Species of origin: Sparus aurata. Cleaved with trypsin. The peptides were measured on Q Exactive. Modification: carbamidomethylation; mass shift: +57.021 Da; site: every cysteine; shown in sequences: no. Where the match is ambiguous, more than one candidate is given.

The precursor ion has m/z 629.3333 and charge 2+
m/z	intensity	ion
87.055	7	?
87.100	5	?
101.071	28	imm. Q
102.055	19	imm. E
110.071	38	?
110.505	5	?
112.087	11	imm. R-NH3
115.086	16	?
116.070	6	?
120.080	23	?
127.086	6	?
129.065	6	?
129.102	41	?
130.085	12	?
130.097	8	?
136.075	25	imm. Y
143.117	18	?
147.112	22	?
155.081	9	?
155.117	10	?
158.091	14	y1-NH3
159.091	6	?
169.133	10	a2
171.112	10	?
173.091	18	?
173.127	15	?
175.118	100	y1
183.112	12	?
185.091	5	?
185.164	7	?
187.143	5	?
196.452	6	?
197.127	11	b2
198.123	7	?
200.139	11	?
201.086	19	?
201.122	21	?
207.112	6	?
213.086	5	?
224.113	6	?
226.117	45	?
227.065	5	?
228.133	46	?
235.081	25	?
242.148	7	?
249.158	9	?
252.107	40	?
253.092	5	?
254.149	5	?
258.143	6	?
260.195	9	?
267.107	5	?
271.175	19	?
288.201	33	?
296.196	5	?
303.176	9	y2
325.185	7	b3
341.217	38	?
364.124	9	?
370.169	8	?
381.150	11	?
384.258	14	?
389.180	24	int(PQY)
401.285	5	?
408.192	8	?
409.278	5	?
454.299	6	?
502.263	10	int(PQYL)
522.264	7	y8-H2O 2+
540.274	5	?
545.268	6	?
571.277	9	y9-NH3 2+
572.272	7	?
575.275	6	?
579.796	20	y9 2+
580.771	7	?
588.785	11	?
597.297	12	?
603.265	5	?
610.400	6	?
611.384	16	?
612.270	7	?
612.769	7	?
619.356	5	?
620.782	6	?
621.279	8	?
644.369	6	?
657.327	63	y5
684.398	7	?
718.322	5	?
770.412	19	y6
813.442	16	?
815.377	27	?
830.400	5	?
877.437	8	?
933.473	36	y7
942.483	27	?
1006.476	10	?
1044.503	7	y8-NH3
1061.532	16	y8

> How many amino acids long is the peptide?
Residues: 10.

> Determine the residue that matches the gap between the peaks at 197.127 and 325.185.
Gap of 128.058 observed, consistent with residue mass 128.059 for glutamine (Q).

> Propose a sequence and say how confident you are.
VPQYLPQEQR
Reliability: firm, 99%

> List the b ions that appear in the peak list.
b2 and b3.

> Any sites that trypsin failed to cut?
Zero missed sites.

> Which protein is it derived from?
WAPL cohesin release factor (WAPL, A0A671Y506), residues 1063 to 1072.